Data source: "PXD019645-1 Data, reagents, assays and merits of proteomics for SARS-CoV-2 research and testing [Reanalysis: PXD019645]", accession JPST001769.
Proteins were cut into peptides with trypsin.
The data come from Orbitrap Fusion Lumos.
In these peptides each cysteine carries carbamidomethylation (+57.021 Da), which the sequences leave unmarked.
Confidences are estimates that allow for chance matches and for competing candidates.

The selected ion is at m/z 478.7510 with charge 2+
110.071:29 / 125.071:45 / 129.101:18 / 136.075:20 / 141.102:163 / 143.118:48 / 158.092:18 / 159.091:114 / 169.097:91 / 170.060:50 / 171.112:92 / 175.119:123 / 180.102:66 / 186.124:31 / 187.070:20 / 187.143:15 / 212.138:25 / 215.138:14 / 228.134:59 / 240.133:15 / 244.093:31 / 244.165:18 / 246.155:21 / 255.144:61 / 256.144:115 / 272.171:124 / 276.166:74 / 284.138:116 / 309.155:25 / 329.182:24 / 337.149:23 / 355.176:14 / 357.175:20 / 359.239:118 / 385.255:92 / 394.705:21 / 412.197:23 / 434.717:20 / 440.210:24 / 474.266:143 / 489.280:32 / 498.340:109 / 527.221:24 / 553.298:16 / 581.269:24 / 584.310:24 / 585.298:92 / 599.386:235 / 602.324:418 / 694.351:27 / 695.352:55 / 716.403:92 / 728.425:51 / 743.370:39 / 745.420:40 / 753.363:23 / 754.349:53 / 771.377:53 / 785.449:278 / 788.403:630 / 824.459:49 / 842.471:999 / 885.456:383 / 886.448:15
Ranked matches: {"APWQDLAR": 0.99}
Mods: none; Matched intensity: 47%; Bond coverage: 7 of 7; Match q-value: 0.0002; Observed mass: 955.487 Da
Fragment ions: 141.102 (a2), 158.092 (y1-NH3), 159.091 (imm W), 169.097 (b2), 175.119 (y1), 244.093 (int QD), 246.155 (y2), 256.144 (int PW-CO), 284.138 (int PW), 355.176 (b3), 359.239 (y3), 394.705 (y6^2+), 412.197 (int PWQ), 434.717 (y7-NH3^2+), 474.266 (y4), 527.221 (int PWQD), 584.310 (y5-H2O), 585.298 (y5-NH3), 602.324 (y5), 771.377 (y6-NH3), 788.403 (y6), 885.456 (y7)
Another precursor seems to contribute: IGGETLLPR (2+, m/z 478.28): 171.112 (b2), 228.134 (b3), 272.171 (y2), 357.175 (b4), 385.255 (y3), 498.340 (y4), 599.386 (y5), 728.425 (y6), 785.449 (y7), 842.471 (y8)